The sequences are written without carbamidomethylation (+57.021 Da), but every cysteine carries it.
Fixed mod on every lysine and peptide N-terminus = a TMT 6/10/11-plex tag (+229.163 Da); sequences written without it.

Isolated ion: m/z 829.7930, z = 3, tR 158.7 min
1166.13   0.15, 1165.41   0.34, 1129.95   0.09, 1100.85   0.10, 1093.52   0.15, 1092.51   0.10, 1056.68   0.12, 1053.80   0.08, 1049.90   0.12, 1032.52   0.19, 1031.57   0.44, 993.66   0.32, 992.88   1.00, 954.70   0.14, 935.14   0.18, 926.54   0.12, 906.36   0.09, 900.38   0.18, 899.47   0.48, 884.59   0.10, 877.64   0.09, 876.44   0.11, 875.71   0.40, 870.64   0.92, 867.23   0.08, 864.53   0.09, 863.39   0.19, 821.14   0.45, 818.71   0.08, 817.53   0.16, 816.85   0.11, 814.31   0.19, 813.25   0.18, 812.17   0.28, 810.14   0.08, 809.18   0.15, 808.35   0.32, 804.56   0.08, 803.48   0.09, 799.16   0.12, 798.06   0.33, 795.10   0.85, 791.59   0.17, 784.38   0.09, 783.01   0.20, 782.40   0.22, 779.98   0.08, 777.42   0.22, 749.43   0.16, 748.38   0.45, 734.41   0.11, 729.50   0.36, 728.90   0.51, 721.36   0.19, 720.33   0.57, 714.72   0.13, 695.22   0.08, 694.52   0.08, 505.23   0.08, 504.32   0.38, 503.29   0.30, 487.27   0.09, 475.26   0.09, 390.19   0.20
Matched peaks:
- 504.32: y2 +QK
- 748.38: y4 +ED
- 863.39: y5 +D
- 1031.57: y7 +PA
- 695.22: y8++ +K
- 795.10: y10++ +SL
- 1049.90: y15++
- 390.19: b1 +C
- 503.29: b2 +I
- 784.38: b5 +PAL
- 899.47: b6 +D
- 728.90: b9++ +SLK
- 777.42: b10++ +P
- 870.64: b12++ +AD
- 935.14: b13++ +E
- 1056.68: b15++ +DQ
- 487.27: y2-NH3
- 475.26: a2
- 992.88: b14++ or y14++
- 505.23: y2 isotope
- 749.43: y4 isotope
- 864.53: y5 isotope
- 900.38: b6 isotope
- 1032.52: y7 isotope
Assignment: CIPALDSLKPADEDQK
How sure: 99%
Competing matches: nothing close
Elemental formula: C100[13C]12H186N23[15N]3O34S; Calculated monoisotopic mass: 2486.3659 Da; Matched intensity: 51%; Backbone bonds with an ion: 12 of 15; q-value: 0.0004; Source protein: 60 kDa heat shock protein, mitochondrial (Hspd1l1, A0A8I6ACT0); Position in protein: 447-462; Species: Rattus norvegicus; Neutral mass: 2486.357 Da

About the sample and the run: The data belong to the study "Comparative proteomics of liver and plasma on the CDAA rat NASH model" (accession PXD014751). Source species: Rattus norvegicus. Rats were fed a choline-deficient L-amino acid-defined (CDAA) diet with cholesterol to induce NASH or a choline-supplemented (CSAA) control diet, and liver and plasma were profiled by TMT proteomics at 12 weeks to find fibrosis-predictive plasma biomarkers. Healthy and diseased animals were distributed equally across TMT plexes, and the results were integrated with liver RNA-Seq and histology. Sample details: strain: Han Wistar (RjHan:WI); time: 12 weeks on diet; diet: CDAA and CSAA animals mixed in one TMT plex. The digestion used trypsin. Fragment spectra were generated by CID and measured on Orbitrap Fusion Lumos. Low-resolution MS/MS; allow 0.5 m/z on fragment masses.